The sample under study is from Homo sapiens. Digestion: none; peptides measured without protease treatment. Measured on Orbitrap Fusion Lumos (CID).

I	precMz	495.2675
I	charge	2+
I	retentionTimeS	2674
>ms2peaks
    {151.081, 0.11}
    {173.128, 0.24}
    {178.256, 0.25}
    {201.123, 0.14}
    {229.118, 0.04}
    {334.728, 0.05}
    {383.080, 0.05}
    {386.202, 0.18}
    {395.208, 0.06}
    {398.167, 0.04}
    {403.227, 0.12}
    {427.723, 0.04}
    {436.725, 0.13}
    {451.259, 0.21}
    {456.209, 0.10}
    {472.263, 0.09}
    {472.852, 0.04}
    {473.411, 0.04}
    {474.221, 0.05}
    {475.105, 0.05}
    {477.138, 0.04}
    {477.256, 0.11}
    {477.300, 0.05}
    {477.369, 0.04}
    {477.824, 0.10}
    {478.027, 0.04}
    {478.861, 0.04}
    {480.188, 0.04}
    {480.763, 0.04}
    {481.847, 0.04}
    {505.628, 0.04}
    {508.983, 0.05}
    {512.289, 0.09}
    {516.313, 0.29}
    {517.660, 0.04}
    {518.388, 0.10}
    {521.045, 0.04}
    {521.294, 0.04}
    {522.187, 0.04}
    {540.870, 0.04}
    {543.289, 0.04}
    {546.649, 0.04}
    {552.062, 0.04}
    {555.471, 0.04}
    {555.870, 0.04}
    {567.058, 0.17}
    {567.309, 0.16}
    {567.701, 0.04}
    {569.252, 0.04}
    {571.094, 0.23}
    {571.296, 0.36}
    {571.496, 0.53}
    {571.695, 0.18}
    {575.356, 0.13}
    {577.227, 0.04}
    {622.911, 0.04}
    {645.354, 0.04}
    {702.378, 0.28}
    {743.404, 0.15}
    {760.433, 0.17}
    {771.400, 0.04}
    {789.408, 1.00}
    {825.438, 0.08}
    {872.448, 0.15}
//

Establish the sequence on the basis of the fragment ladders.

For precursor m/z 495.2675 and charge 2+: neutral mass 988.520 Da.

y series (read from the C-terminus; start 19.018, water plus a proton):
y? 403.227: +384.209 = a gap that this step does not resolve
y? 516.313: +113.086 = L/I
y? 645.354: +129.041 = E
y? 702.378: +57.024 = G
y? 789.408: +87.030 = S
From the last y ion to the intact peptide (MH+): 200.12 = a mass that would fit L/I + S, or T + V

Here is the b series, read from the N-terminus and starting from a proton (1.007):
b2 201.123: +200.116 = a mass that would fit L/I + S, or T + V
b? 474.221: +273.098 = a mass that would fit S + W
b? 743.404: +269.183 = a mass that would fit L/I + R
b? 872.448: +129.044 = E
From the final b ion to the full peptide (MH+, water subtracted): 99.07 = V

b 743.404 plus y 403.227 differs from the neutral mass plus two protons by 156.10 = R

From these steps alone: {200.116}SGELREV. I and L are not distinguished.

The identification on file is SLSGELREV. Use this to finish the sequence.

Gap 200.116 -> SL (200.116)
Peptide mass: 988.519 Da (calculated).

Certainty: 0.99
Annotated peaks: 403.227 [y_3], 516.313 [y_4], 645.354 [y_5], 702.378 [y_6], 789.408 [y_7], 395.208 [y_7++], 201.123 [b_2], 474.221 [b_5], 743.404 [b_7], 872.448 [b_8], 436.725 [b_8++], 229.118 [y_2-H2O], 386.202 [y_3-NH3], 771.400 [y_7-H2O], 456.209 [b_5-H2O], 427.723 [b_8-H2O++], 173.128 [a_2]